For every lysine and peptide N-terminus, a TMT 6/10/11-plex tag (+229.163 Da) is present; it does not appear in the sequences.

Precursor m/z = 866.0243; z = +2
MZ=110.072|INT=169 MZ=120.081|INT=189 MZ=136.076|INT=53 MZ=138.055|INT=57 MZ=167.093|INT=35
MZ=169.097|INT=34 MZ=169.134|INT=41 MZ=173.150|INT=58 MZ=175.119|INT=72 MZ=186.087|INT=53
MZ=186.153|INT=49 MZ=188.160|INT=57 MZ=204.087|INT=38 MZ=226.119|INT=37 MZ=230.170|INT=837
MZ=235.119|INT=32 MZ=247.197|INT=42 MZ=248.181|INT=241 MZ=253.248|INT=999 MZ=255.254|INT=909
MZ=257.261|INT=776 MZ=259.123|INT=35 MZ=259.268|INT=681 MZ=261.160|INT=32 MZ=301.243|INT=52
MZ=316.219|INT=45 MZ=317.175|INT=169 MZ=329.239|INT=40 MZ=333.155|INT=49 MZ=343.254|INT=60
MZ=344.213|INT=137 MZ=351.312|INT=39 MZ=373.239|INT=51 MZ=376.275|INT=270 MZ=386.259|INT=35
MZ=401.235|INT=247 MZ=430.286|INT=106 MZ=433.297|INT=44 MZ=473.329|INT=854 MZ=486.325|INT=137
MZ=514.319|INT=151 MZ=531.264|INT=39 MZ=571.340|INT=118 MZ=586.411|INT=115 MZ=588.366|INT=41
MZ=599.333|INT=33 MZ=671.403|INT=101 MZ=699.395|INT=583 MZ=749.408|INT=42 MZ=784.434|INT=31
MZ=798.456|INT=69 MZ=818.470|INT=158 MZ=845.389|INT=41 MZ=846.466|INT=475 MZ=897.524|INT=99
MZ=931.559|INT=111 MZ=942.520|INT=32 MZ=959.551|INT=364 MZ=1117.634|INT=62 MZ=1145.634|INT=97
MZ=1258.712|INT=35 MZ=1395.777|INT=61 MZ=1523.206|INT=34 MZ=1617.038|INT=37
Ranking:
1. NGIGQFLWLPK	confident
Elemental formula: C78[13C]8H133N17[15N]2O18
Calculated mass: 1730.0285 Da
Mass error: +3.2 ppm
Intensity explained: 48%
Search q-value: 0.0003
Protein's organism: Pisum sativum
Precursor neutral mass: 1730.034 Da
Fragment annotation: {"y2": 473.329, "tag ion": 230.170, "b5": 699.395, "b6": 846.466, "b7": 959.551, "y1": 376.275, "b2": 401.235, "imm. F": 120.081, "a6": 818.470, "b3": 514.319, "b1": 344.213, "a3": 486.325, "b4": 571.340, "y3": 586.411, "a7": 931.559, "a5": 671.403, "b8": 1145.634, "a8": 1117.634, "a2": 373.239, "internal GQF": 333.155, "a1": 316.219, "b9": 1258.712, "b7-NH3": 942.520}

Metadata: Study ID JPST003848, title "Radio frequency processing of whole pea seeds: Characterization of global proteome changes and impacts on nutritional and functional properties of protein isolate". The sample comes from Lathyrus oleraceus subsp. oleraceus. Experimental condition: material: seed protein isolate. Peptides were generated by digestion with trypsin. Spectra were acquired on Q Exactive.